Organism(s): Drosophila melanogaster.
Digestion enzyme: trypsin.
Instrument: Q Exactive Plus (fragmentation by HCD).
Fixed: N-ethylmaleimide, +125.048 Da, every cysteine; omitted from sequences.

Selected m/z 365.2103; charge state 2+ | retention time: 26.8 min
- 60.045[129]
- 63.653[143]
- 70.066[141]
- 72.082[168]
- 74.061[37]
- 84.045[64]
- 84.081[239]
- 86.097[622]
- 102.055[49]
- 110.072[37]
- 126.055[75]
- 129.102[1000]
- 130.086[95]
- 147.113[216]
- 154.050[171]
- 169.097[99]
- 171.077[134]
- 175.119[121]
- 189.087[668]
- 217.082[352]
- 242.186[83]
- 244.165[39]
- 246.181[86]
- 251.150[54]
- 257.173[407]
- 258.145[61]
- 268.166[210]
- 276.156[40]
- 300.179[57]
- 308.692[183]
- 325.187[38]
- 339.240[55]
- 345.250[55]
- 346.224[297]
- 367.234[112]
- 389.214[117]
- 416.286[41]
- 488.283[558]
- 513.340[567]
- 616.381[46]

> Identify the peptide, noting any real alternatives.
SEPAVVK - 0.98

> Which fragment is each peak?
60.045  a1
70.066  Imm-P
72.082  Imm-V
84.045  Imm-E-H2O
84.081  Imm-K-NH3
102.055  Imm-E
129.102  y1-H2O
130.086  y1-NH3
147.113  y1
189.087  a2
217.082  b2
246.181  y2
257.173  y5(2+)
268.166  PAV internal
345.250  y3
367.234  PAVV internal
416.286  y4
513.340  y5

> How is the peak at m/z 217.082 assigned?
m/z 217.082 is assigned as b2, that is, the first 2 residues (SE), charge 1+.

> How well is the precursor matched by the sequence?
The error is -1.1 ppm relative to the theoretical m/z of 365.2107.

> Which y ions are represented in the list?
y1, y2, y3, y4 and y5.